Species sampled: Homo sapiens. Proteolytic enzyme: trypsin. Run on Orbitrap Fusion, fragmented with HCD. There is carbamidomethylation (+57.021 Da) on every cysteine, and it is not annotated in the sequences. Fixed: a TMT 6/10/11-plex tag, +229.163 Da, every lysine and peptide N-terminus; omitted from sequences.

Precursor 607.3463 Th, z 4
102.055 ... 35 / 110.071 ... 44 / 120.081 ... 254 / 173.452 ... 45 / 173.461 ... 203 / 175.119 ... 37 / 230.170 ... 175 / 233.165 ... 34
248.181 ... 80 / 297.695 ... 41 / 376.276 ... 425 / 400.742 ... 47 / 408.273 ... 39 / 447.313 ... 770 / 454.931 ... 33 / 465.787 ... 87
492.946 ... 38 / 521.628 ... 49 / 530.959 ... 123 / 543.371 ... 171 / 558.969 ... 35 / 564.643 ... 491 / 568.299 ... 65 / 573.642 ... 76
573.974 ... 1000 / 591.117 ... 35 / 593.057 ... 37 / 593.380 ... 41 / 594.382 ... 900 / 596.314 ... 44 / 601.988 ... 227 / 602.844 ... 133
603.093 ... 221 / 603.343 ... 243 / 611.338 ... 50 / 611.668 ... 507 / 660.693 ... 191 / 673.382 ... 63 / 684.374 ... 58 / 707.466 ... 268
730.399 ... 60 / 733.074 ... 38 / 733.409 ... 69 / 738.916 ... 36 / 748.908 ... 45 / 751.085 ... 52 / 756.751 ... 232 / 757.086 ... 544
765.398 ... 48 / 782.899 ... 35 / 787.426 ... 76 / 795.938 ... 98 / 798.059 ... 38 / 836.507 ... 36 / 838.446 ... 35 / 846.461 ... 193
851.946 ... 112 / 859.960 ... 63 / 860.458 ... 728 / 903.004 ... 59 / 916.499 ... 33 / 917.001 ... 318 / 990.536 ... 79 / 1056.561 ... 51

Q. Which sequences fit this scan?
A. {"VKEDRFENNELFAK": 0.99}

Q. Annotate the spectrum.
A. y(1) = 376.276, y(2) = 447.313, y(3) = 594.382, y(3)++ = 297.695, y(4) = 707.466, y(5) = 836.507, y(10)++ = 748.908, b(3)++ = 408.273, b(4)++ = 465.787, b(7)+++ = 454.931, b(8)++ = 738.916, b(8)+++ = 492.946, b(9)++ = 795.938, b(9)+++ = 530.959, b(10)++ = 860.458, b(10)+++ = 573.974, b(11)++ = 917.001, b(11)+++ = 611.668, b(12)++ = 990.536, b(12)+++ = 660.693, b(13)+++ = 684.374, b(7)-NH3++ = 673.382, b(8)-NH3++ = 730.399, b(9)-NH3++ = 787.426, b(10)-NH3++ = 851.946, prec-H2O++++ = 602.844, prec-NH3++++ = 603.093, E immonium = 102.055, F immonium = 120.081, intact tag = 230.170, prec-NH3++++ iso1 = 603.343

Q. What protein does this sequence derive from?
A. Protein diaphanous homolog 1 (DIAPH1, O60610), residues 801 to 814.

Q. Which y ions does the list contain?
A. y1, y2, y3, y4, y5 and y10.

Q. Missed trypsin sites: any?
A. 2; cleavage was missed after K2 and R5.